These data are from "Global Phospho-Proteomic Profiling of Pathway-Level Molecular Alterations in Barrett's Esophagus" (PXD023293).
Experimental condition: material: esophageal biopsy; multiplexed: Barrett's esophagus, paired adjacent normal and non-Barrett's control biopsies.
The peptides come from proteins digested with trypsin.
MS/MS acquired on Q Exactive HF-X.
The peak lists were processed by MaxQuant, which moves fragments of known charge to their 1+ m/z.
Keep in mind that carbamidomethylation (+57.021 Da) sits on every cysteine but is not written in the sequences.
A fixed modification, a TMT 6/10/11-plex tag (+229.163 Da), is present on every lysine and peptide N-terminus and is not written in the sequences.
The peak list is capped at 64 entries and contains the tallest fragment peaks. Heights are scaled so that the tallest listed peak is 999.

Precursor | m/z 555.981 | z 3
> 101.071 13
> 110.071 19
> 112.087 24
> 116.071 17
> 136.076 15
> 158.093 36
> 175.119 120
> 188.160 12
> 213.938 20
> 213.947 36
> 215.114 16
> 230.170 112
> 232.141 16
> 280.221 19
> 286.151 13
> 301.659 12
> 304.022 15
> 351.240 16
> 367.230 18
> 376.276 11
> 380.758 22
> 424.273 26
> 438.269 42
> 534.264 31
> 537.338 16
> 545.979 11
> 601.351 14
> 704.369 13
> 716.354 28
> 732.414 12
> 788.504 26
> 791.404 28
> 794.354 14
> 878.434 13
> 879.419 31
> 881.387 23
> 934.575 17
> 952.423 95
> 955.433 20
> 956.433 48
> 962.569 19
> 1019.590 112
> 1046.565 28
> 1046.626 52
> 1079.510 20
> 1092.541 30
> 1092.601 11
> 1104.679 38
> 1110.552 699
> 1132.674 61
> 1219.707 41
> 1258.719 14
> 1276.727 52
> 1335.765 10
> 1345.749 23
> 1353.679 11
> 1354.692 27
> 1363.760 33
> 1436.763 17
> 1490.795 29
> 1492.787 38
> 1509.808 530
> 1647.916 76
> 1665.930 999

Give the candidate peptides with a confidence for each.
KNSSSGISGSQR
Match confidence: 99%
Alternative assignments: -

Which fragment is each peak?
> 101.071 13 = immonium Q
> 110.071 19 = n/a
> 112.087 24 = immonium R-NH3
> 116.071 17 = n/a
> 136.076 15 = n/a
> 158.093 36 = y_1-NH3
> 175.119 120 = y_1
> 188.160 12 = n/a
> 213.938 20 = n/a
> 213.947 36 = n/a
> 215.114 16 = y_4-H2O^2
> 230.170 112 = tag ion
> 232.141 16 = n/a
> 280.221 19 = n/a
> 286.151 13 = y_2-NH3
> 301.659 12 = n/a
> 304.022 15 = n/a
> 351.240 16 = b_2^2
> 367.230 18 = n/a
> 376.276 11 = n/a
> 380.758 22 = n/a
> 424.273 26 = n/a
> 438.269 42 = b_4^2
> 534.264 31 = y_5
> 537.338 16 = n/a
> 545.979 11 = n/a
> 601.351 14 = b_8-H2O^2
> 704.369 13 = y_7
> 716.354 28 = n/a
> 732.414 12 = n/a
> 788.504 26 = b_3
> 791.404 28 = y_8
> 794.354 14 = n/a
> 878.434 13 = y_9
> 879.419 31 = n/a
> 881.387 23 = n/a
> 934.575 17 = a_5
> 952.423 95 = n/a
> 955.433 20 = n/a
> 956.433 48 = n/a
> 962.569 19 = b_5
> 1019.590 112 = b_6
> 1046.565 28 = n/a
> 1046.626 52 = n/a
> 1079.510 20 = y_11
> 1092.541 30 = n/a
> 1092.601 11 = n/a
> 1104.679 38 = a_7
> 1110.552 699 = n/a
> 1132.674 61 = b_7
> 1219.707 41 = b_8
> 1258.719 14 = b_9-H2O
> 1276.727 52 = b_9
> 1335.765 10 = a_10
> 1345.749 23 = b_10-H2O
> 1353.679 11 = n/a
> 1354.692 27 = n/a
> 1363.760 33 = b_10
> 1436.763 17 = n/a
> 1490.795 29 = n/a
> 1492.787 38 = n/a
> 1509.808 530 = n/a
> 1647.916 76 = n/a
> 1665.930 999 = parent

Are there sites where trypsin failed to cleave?
Yes: after K1 (1 in all).